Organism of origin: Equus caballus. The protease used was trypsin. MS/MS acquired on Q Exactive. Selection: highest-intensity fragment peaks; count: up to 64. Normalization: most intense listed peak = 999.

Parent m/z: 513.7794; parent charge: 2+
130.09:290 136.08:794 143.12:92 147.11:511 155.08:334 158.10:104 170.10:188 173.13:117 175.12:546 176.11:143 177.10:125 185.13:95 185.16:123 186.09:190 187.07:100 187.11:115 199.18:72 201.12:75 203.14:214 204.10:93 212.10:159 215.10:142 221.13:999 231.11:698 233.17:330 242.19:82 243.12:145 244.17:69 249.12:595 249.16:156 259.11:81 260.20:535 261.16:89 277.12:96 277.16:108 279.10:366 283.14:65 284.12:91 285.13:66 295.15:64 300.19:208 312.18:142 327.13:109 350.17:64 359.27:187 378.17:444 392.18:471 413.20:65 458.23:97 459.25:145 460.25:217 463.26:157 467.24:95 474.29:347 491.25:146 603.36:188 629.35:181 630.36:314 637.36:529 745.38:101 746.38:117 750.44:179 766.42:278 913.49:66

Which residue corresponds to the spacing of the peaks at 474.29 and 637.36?
They sit 163.07 apart, and that matches tyrosine (Y) (residue mass 163.06).

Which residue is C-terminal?
K, lysine.

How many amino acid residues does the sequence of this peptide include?
Peptide length = 8 residues.

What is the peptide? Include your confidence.
EFLYDVIK
P(correct): 0.99

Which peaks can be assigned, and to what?
130.09: y1-17
136.08: imm. Y
147.11: y1
242.19: y2-18
249.12: a2
259.11: b2-18
260.20: y2
277.12: b2
359.27: y3
378.17: int YDV
392.18: int LYD
474.29: y4
491.25: int LYDV
637.36: y5
750.44: y6

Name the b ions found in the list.
b2.